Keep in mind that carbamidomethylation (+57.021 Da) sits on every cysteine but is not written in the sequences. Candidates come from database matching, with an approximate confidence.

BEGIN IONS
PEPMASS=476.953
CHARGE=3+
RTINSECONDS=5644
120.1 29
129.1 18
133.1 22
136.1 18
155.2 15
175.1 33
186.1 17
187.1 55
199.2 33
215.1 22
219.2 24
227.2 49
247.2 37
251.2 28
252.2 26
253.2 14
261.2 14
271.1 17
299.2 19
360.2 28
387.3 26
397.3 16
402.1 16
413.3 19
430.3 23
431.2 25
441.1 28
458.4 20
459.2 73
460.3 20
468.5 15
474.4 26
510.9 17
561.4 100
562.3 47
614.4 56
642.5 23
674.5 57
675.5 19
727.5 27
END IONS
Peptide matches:
1. TLLGQELLSSVIR 0.99
Modified residues: none
Molecular formula: C63H113N17O20
Theoretical neutral mass: 1427.8348 Da
Cleavages seen: 8 of 12
Taxon: Toxoplasma gondii
Fragment annotation: 175.1 = y1; 187.1 = a2; 215.1 = b2; 387.3 = y3; 459.2 = y8^2+; 474.4 = y4; 561.4 = y5; 562.3 = y5 13C; 642.5 = b6; 674.5 = y6; 675.5 = y6 13C

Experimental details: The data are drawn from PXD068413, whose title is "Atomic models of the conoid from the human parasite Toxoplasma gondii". The sample was prepared from Toxoplasma gondii. Enzymatic digestion was performed using trypsin. Instrument = Orbitrap Eclipse. Fragment m/z values are accurate only to about 0.5.